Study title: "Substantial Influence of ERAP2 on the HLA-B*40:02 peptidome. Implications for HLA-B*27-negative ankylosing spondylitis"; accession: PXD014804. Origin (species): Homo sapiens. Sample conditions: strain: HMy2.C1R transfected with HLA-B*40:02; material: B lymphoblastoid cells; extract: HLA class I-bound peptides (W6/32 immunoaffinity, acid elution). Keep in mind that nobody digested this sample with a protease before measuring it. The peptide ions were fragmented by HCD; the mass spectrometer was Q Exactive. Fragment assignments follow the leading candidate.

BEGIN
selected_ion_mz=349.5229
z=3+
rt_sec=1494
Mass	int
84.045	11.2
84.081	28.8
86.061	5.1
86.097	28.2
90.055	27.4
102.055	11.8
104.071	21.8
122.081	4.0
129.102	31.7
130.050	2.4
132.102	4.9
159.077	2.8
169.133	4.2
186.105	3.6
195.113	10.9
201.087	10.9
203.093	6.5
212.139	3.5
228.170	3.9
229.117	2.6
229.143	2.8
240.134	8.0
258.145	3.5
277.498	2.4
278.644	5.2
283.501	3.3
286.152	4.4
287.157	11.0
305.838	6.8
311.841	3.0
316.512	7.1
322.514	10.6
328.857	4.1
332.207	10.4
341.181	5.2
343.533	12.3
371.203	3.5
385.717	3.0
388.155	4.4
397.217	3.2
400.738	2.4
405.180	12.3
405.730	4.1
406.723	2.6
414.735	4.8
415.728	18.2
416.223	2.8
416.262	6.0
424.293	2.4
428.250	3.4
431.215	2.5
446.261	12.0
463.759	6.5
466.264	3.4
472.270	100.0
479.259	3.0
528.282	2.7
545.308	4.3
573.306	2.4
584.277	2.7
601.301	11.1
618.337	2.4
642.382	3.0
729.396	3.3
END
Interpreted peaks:
  84.05 immonium E-H2O
  84.08 immonium K-NH3
  90.06 y1
  102.06 immonium E
  201.09 y2-H2O
  203.09 b3++
  240.13 b2-H2O
  258.15 b2
  341.18 b3-CH4SO
  388.16 b3-NH3
  405.18 b3
  405.73 b7-H2O++
  414.74 b7++
  424.29 int PVKV
  428.25 y4-H2O
  446.26 y4
  479.26 b8++
  573.31 a5
  584.28 b5-NH3
  601.30 b5
  642.38 y6
  729.40 b6
ID: KEM[+15.9949]PVKVEA
Assignment confidence: 0.99
Mods: oxidation on M3; Formula: C45H79N11O15S; Cleavages seen: 6 of 8; Source protein: Importin-8 (IPO8, O15397); Location: 510-518; Neutral mass: 1045.547 Da; Residues the ladder does not order: K1-E2, P4-V5